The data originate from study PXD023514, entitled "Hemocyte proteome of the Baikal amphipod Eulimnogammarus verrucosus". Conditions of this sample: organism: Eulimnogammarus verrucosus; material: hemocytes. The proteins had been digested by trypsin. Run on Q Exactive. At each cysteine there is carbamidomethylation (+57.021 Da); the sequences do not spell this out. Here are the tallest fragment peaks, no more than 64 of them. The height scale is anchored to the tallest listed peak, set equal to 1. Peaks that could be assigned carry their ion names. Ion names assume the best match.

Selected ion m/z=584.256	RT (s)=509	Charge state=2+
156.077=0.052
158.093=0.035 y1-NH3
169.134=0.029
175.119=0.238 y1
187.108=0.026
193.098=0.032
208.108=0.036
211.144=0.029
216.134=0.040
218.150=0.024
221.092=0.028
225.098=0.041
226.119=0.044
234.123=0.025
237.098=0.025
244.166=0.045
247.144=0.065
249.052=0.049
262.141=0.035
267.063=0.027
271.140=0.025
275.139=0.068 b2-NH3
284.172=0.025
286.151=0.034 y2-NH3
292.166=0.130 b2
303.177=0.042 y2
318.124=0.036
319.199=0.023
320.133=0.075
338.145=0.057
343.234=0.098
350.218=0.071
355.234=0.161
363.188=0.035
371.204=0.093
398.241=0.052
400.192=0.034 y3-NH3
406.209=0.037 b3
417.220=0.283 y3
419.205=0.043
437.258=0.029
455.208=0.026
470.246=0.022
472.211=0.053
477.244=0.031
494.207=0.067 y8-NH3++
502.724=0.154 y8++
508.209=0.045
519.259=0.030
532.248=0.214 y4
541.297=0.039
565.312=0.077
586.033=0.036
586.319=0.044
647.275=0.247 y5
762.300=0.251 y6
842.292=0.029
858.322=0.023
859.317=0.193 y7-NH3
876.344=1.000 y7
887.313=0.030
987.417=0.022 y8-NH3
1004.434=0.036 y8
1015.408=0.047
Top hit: YKNDDDNQR 0.99
Intensity explained: 61%; Cleavages seen: 8 of 8; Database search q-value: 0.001; Precursor neutral mass: 1166.497 Da